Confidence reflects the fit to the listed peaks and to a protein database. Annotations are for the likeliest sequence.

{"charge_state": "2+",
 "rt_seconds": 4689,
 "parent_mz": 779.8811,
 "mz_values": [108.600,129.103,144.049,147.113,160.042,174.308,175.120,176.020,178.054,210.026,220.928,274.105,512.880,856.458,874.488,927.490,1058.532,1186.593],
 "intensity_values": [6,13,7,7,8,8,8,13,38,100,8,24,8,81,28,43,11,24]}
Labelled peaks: 175.120 = y1 +R, 856.458 = y8, 927.490 = y9 +A, 1058.532 = y10 +M, 1186.593 = y11 +Q, 274.105 = b3 +TDG
Best candidate: TDGVQMAPEAIEAAR - 90%
Formula: C64H107N19O24S; Calculated monoisotopic mass: 1557.7457 Da; Precursor neutral mass: 1557.748 Da

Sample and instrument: Protein digestion was performed with trypsin. Measured on Q Exactive.